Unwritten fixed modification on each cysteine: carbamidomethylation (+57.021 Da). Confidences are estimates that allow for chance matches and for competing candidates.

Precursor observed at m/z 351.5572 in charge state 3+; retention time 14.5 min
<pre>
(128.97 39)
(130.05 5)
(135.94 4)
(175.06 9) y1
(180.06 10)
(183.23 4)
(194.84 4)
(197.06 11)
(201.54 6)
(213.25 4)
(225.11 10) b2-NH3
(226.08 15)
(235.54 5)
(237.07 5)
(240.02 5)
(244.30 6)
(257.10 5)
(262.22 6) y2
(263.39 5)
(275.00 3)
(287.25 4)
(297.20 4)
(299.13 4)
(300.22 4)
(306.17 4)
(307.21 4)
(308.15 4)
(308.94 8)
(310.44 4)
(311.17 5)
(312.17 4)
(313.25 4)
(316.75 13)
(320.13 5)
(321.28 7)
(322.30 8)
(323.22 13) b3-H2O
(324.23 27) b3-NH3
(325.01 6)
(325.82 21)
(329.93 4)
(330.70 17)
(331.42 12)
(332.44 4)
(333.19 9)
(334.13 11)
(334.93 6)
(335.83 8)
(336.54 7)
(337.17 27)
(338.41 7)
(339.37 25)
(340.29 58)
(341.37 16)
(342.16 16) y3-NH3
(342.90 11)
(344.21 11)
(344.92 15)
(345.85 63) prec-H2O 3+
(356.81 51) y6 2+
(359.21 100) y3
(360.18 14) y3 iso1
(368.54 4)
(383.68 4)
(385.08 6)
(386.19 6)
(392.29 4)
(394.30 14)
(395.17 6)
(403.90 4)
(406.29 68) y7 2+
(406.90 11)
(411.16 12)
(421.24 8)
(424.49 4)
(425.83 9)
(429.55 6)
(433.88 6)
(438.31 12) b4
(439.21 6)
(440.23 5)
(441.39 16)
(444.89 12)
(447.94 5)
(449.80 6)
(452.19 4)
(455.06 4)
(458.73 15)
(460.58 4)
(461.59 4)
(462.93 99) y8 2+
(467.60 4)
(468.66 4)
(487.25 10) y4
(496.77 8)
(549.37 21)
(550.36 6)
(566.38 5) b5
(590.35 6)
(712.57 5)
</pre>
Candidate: KIVPQKPSR
Assignment confidence: confident
Modifications: none
Molecular formula: C47H85N15O12
Precursor error: -0.4 ppm
Protein: Titin (Ttn, A2ASS6)
Protein's organism: Mus musculus
Observed mass: 1051.650 Da

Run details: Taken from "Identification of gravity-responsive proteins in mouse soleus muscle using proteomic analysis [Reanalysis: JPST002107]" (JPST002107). Taxonomy: Mus musculus. Protease: trypsin. Spectra were acquired on LTQ Orbitrap Elite. MS2 resolution: low (0.5 m/z tolerance).